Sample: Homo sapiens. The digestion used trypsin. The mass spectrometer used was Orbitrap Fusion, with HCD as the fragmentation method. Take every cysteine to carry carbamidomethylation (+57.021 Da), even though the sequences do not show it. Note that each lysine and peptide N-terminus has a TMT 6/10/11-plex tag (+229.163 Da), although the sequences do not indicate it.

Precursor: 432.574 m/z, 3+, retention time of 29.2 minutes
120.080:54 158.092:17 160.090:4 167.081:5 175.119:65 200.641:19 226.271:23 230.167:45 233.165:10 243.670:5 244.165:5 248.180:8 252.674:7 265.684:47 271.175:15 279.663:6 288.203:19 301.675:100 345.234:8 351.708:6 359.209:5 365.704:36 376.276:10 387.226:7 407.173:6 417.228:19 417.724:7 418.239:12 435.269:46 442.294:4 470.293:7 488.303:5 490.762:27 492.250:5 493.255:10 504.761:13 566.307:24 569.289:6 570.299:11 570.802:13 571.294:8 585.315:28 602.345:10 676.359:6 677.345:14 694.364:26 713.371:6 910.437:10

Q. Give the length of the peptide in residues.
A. 8 residues in total.

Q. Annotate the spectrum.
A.
ion	m/z
y1	175.119
y2	288.203
y3	435.269
y4	566.307
y5	694.364
y7	910.437
b2++	244.165
b3	602.345
b3++	301.675
b4++	365.704
b6++	504.761
y1-NH3	158.092
y2-NH3	271.175
y3-NH3	418.239
y5-NH3	677.345
b2-NH3	470.293
b3-NH3	585.315
b4-NH3	713.371
int. QMF	407.173
immonium F	120.080
whole tag	230.167

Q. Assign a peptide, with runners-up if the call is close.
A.
1) RTDQMFLR (prob. 0.99)